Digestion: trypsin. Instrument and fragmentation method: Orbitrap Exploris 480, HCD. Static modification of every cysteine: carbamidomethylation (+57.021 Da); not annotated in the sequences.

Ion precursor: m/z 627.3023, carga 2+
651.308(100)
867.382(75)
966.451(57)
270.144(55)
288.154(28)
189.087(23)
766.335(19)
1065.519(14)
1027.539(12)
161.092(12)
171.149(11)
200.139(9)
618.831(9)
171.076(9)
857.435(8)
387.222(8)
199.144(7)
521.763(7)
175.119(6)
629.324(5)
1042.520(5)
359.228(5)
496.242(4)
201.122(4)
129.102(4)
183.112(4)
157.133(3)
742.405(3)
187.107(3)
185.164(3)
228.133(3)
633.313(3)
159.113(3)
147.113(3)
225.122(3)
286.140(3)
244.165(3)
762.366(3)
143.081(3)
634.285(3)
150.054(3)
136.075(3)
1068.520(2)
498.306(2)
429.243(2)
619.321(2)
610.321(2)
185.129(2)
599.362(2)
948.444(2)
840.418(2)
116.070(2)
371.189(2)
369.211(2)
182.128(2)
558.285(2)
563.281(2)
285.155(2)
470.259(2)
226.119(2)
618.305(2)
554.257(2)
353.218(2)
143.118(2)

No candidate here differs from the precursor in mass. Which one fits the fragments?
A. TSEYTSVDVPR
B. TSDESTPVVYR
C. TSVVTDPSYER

Answer: C (TSVVTDPSYER).

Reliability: 99%
Fragment annotation:
ion	m/z
imm Y	136.075
int(SV-CO)	159.113
a2	161.092
b2-H2O	171.076
int(VV-CO)	171.149
y1	175.119
int(VT-H2O)	183.112
int(SV)	187.107
b2	189.087
int(VV)	199.144
int(VT)	201.122
b3-H2O	270.144
b3	288.154
a4	359.228
b4-H2O	369.211
b4	387.222
b5-H2O	470.259
y4	554.257
y5-NH3	634.285
y5	651.308
y6	766.335
y7	867.382
y8-H2O	948.444
y8	966.451
y9	1065.519